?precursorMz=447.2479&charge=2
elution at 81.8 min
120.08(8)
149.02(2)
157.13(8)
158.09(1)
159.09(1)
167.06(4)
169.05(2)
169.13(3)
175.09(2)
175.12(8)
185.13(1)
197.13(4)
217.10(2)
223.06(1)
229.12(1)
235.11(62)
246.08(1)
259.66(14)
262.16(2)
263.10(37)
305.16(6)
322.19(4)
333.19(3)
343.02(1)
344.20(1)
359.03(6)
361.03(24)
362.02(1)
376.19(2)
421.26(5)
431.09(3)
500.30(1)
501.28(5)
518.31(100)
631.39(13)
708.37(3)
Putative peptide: DFIPVFR
Posterior probability: 99%
Modifications: none | Elemental formula: C44H64N10O10 | Calculated mass: 892.4807 Da | Intensity explained: 80% | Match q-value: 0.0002 | Taxon: Marchantia polymorpha | Precursor neutral mass: 892.481 Da | Order not fixed by the main ion series: D1-F2
Peak identities: 120.08 imm. F, 158.09 y1-NH3, 169.13 int(PV-CO), 175.12 y1, 197.13 int(PV), 235.11 a2, 259.66 y4^2, 263.10 b2, 305.16 y2-NH3, 322.19 y2, 344.20 int(PVF), 376.19 b3, 421.26 y3, 500.30 y4-H2O, 501.28 y4-NH3, 518.31 y4, 631.39 y5

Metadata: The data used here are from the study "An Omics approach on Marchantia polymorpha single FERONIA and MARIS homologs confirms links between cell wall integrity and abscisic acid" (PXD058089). Species: Marchantia polymorpha. Experimental condition: run type: fraction series; material: thallus with rhizoids; pooled conditions: Tak-1, Tak-2, Mpfer-1, Mpmri-1; extract: strong cation exchange fractionation; fraction: SCX fraction 8. Digested with trypsin. Instrument = Q Exactive Plus; fragmentation = HCD.